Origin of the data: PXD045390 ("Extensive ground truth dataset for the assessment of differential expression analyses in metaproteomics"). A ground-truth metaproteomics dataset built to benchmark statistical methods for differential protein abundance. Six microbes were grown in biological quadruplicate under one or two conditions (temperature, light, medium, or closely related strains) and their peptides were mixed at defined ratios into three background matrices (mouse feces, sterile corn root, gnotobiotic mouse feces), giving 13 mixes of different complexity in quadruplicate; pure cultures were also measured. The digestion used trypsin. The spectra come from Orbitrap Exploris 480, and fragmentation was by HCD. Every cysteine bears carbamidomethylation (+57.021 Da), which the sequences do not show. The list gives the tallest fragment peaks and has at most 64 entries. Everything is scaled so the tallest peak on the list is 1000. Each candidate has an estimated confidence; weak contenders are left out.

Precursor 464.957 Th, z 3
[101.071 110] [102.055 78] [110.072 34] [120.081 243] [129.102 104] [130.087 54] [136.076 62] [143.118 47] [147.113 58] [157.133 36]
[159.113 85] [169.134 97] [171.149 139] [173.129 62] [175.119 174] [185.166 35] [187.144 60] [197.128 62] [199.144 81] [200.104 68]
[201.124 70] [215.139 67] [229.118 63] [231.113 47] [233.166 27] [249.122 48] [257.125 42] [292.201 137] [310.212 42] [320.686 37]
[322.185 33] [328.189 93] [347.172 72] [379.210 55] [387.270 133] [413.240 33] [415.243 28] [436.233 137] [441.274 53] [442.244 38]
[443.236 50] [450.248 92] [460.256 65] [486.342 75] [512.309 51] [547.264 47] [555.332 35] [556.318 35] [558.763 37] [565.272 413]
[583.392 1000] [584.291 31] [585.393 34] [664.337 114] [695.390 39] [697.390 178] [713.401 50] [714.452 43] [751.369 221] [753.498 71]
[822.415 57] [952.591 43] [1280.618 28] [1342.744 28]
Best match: VVEIAQGLPVLVR
Confidence: very high, 99%
Mods: none; Calculated monoisotopic mass: 1391.8500 Da; Matched intensity: 44%; Cleavages seen: 10 of 12; Precursor neutral mass: 1391.849 Da
Fragment ions: 101.071 is immonium Q; 102.055 is immonium E; 171.149 is a2; 175.119 is y1; 199.144 is b2; 257.125 is int AQG; 292.201 is y5++; 310.212 is int LPV; 328.189 is b3; 387.270 is y3; 413.240 is int VEIA; 441.274 is b4; 486.342 is y4; 512.309 is b5; 583.392 is y5; 697.390 is b7; 753.498 is y7; 952.591 is y9
Probable second peptide in the scan: QAFLLASVENFR, 3+, precursor 465.58. Ions: 200.104 is b2; 347.172 is b3; 436.233 is y3; 460.256 is b4; 565.272 is y4; 664.337 is y5; 751.369 is y6; 822.415 is y7